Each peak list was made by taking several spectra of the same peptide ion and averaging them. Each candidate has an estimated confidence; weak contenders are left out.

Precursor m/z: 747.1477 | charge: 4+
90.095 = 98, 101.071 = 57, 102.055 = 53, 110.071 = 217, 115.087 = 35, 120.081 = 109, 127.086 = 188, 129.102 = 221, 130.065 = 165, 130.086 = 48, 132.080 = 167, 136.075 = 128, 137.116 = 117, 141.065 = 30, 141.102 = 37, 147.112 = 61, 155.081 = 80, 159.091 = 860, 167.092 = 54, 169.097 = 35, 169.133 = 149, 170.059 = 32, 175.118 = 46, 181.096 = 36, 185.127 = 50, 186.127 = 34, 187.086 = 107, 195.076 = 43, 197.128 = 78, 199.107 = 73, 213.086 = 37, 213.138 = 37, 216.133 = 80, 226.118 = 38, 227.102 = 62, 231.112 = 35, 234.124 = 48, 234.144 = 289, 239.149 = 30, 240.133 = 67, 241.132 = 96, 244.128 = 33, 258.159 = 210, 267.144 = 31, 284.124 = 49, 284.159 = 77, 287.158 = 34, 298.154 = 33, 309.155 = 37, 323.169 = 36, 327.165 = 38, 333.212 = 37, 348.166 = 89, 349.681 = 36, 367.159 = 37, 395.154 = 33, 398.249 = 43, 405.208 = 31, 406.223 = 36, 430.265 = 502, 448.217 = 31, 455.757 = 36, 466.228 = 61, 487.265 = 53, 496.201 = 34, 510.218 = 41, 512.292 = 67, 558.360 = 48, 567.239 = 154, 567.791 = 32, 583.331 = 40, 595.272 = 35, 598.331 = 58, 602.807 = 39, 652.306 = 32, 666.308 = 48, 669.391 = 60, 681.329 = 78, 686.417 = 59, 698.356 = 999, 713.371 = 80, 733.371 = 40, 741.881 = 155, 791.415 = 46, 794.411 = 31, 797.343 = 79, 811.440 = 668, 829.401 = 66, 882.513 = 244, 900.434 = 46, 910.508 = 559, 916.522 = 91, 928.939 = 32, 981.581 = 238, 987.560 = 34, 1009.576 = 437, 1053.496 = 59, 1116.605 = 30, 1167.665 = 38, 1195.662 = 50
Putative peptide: RLQNADLVVWVGPEMEAFMQKPVSKL [0.90]
Mods: none | Monoisotopic mass: 2984.5616 Da | Source protein: High-affinity zinc uptake system protein ZnuA (znuA, P39172) | Location: 71-96 | Protein's organism: Escherichia coli | Order taken from the database: R1-Q3, V11-L26
Peak labels: b3 at 398.249; b4 at 512.292; b5 at 583.331; b6 at 698.356; b6++ at 349.681; b7 at 811.440; b7++ at 406.223; b8 at 910.508; b8++ at 455.757; b9 at 1009.576; b10 at 1195.662; b10++ at 598.331; b2-NH3++ at 127.086; b6-NH3 at 681.329; b7-NH3 at 794.411; a8 at 882.513; a9 at 981.581; a10 at 1167.665; internal GP at 155.081; internal PV-CO at 169.133; internal PV at 197.128; internal PE-CO at 199.107; internal SK at 216.133; internal PE at 227.102; internal GPE at 284.124; internal PVS at 284.159; Imm-Q at 101.071; Imm-E at 102.055; Imm-F at 120.081; Imm-W at 159.091

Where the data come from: Material from Escherichia coli was analysed. Method used for fragmentation: HCD.